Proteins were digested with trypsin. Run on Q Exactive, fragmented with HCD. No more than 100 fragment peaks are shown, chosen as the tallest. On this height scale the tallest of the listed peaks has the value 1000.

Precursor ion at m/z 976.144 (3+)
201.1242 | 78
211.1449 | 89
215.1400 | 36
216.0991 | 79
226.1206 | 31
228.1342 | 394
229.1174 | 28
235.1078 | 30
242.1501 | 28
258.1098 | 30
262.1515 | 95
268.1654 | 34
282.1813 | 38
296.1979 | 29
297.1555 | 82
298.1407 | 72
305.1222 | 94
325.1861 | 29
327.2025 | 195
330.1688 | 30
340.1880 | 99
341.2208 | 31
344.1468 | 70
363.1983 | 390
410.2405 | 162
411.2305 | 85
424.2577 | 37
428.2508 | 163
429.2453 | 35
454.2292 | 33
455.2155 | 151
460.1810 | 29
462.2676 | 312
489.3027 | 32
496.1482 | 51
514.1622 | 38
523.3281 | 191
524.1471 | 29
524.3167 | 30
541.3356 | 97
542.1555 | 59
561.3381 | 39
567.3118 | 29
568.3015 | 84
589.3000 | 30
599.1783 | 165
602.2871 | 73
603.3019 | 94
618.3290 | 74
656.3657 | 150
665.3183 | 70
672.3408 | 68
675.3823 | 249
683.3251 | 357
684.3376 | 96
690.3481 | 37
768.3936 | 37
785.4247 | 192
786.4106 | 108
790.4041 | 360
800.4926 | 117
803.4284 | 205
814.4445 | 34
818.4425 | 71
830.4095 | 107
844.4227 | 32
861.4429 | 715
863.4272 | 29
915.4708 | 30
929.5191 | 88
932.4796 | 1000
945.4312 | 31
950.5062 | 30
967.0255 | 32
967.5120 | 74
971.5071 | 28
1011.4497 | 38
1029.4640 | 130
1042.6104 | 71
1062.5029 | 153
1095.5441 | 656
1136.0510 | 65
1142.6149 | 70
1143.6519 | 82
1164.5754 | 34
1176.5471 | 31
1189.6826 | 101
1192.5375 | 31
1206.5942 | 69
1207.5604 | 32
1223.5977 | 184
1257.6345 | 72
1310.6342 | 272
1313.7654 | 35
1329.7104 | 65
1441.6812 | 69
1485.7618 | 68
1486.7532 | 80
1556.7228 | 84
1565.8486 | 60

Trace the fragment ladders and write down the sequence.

The precursor has m/z 976.144 and charge 3+, which gives a neutral mass of 2925.410 Da.

y series from the C-terminal end, starting value H2O + H+ (19.018):
y2 262.1515: +243.1337 = a mass that would fit D + K, or R + S
y3 363.1983: +101.0468 = T
y4 462.2676: +99.0693 = V
y5 561.3381: +99.0705 = V
y6 675.3823: +114.0442 = N
y7 790.4041: +115.0218 = D
y8 861.4429: +71.0388 = A
y9 932.4796: +71.0367 = A
y10 1095.5441: +163.0645 = Y
y11 1223.5977: +128.0536 = Q
y12 1310.6342: +87.0365 = S
y13 1441.6812: +131.0470 = M
y14 1556.7228: +115.0416 = D
Spacing between the final y ion and MH+: 1369.69 = a gap of unknown composition

The b series goes from the N-terminus, and its starting value is a proton (1.007):
b2 228.1342: +227.1269 = a mass that would fit A + R, or L/I + N, or Q + V
b3 327.2025: +99.0683 = V
b4 428.2508: +101.0483 = T
b5 541.3356: +113.0848 = L/I
b6 656.3657: +115.0301 = D
b7 803.4284: +147.0627 = F
b? 1142.6149: +339.1865 = a gap of unknown composition
b? 1257.6345: +115.0196 = D
b? 1485.7618: +228.1273 = a mass that would fit D + L/I, or E + V

Given the precursor mass, the b ion at 1257.6345 and the y ion at 1556.7228 break bonds that are 113.07 apart: L/I

Putting the steps together: <gap 227.1269>VTLDF<gap 339.1865>DLDMSQYAADNVVT<gap 243.1337>. This is not a full sequence. L is written for L/I.

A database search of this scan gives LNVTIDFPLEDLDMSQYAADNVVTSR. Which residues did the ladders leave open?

Gap 227.1269 -> LN (227.127)
Gap 339.1865 -> PLE (339.179)
Gap 243.1337 -> SR (243.133)
The peptide's calculated mass is 2925.407 Da.

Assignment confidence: 99%
Assigned peaks:
201.1242,internal-VT
211.1449,internal-PL
215.1400,internal-TI
216.0991,internal-SQ
228.1342,b2
229.1174,internal-ID
235.1078,internal-YA
258.1098,internal-AAD
262.1515,y2
327.2025,b3
330.1688,internal-TID
340.1880,internal-PLE
344.1468,internal-DLD
363.1983,y3
410.2405,b4-H2O
411.2305,b4-NH3
428.2508,b4
455.2155,internal-PLED
462.2676,y4
523.3281,b5-H2O
524.3167,b5-NH3
541.3356,b5
561.3381,y5
568.3015,internal-PLEDL
603.3019,y11-H2O^2+
656.3657,b6
675.3823,y6
683.3251,internal-PLEDLD
785.4247,b7-H2O
786.4106,b7-NH3
790.4041,y7
803.4284,b7
844.4227,y8-NH3
861.4429,y8
932.4796,y9
1062.5029,y19^2+
1095.5441,y10
1136.0510,y20^2+
1142.6149,b10
1206.5942,y11-NH3
1223.5977,y11
1257.6345,b11
1310.6342,y12
1441.6812,y13
1485.7618,b13
1486.7532,b13 isotope
1556.7228,y14